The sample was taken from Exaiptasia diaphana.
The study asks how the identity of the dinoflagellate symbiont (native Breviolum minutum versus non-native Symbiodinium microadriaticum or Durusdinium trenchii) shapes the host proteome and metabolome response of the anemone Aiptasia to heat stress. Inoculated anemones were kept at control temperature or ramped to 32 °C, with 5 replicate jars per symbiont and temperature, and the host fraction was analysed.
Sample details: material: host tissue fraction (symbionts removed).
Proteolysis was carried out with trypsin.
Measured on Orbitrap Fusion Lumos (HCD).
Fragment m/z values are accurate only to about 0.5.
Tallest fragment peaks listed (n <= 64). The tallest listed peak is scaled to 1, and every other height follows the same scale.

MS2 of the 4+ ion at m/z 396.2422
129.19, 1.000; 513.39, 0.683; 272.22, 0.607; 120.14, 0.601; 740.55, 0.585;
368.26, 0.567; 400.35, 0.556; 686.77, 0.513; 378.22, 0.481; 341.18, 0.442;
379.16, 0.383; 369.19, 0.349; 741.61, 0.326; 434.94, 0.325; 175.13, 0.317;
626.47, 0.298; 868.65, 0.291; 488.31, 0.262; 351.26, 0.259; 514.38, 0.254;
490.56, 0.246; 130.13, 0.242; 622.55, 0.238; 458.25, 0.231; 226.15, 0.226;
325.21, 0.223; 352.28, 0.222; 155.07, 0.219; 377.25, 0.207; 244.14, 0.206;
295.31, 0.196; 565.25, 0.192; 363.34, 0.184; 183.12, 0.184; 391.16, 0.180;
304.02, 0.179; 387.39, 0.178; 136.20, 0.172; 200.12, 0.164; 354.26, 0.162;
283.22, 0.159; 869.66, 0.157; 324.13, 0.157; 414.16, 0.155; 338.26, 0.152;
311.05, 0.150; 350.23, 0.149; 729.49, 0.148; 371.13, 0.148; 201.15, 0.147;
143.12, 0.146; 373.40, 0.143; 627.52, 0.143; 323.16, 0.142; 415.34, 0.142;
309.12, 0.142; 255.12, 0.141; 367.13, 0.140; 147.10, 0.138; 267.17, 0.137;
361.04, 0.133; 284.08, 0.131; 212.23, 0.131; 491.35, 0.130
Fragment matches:
175.13 y1 +R
272.22 y2 +P
400.35 y3 +K
513.39 y4 +I
626.47 y5 +I
740.55 y6 +N
868.65 y7 +K
434.94 y7++
565.25 y9++ +FI
622.55 y10++ +D
686.77 y12++ +GA
120.14 imm F
514.38 y4 iso1
627.52 y5 iso1
741.61 y6 iso1
869.66 y7 iso1
Top hit: LPGADFIKNIIKPR
Confidence: 99%
Mods: none
Error: -0.3 ppm
Neutral mass: 1580.940 Da
Stretches of unproven order: L1-P2, G3-A4, F6-I7